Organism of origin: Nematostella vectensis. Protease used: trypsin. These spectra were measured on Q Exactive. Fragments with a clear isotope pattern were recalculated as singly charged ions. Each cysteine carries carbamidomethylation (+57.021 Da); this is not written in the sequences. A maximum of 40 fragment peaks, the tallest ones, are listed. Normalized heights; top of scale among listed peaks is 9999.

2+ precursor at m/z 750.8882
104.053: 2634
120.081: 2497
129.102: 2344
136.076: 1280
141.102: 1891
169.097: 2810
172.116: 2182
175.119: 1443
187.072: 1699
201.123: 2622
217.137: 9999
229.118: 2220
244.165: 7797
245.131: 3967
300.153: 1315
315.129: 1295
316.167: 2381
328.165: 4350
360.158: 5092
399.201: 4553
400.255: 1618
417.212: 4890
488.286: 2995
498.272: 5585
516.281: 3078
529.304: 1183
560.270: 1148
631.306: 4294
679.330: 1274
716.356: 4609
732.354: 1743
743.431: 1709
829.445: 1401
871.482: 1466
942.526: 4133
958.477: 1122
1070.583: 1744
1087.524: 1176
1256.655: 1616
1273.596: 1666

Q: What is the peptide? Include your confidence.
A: MLDAQAQTIEGVPK - confident

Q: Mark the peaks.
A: 244.17 is y2; 400.26 is y4; 529.30 is y5; 743.43 is y7; 871.48 is y8; 942.53 is y9; 1070.58 is y10; 1256.66 is y12; 245.13 is b2; 360.16 is b3; 129.10 is y1-H2O; 217.14 is a2; 300.15 is int. LDA; 315.13 is int. DAQ; 399.20 is int. AQAQ; 104.05 is imm(M)

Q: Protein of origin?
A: Cytochrome P450 (NEMVEDRAFT_v1g176140, A7T162), residues 262 to 275.

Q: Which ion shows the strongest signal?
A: The peak at m/z 217.137 is a2: the first 2 residues (ML), charge 1+, minus CO.

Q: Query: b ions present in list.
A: b2 and b3.